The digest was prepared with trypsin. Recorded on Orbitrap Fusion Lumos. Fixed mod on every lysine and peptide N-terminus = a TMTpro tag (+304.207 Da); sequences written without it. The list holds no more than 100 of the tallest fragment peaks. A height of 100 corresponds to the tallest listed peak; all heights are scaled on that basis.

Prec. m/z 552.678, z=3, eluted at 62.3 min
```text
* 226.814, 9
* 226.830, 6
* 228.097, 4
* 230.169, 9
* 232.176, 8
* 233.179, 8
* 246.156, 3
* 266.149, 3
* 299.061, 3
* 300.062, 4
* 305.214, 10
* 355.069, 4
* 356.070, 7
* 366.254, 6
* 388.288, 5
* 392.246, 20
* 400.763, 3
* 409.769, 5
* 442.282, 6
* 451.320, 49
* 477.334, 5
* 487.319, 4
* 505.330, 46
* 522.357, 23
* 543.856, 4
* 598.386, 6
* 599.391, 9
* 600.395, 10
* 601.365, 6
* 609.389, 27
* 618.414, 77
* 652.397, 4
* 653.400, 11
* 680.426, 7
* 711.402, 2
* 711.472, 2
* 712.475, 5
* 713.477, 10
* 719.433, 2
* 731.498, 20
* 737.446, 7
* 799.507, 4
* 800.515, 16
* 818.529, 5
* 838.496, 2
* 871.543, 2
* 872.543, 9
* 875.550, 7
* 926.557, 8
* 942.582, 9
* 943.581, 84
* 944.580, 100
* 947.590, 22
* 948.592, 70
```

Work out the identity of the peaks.
451.320 y1 +K, 522.357 y2 +A, 609.389 y3 +S, 680.426 y4 +A, 737.446 y5 +G, 838.496 y6 +T, 392.246 b1 +S, 505.330 b2 +I, 618.414 b3 +I, 731.498 b4 +I, 818.529 b5 +S, 719.433 y5-18, 487.319 b2-18, 800.515 b5-18, 477.334 a2, 305.214 whole tag

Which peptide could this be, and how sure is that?
SIIISTGASAK
Conf.: 99%

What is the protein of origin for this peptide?
Thioredoxin reductase (trxB, Q6MQT7), residues 109 to 119.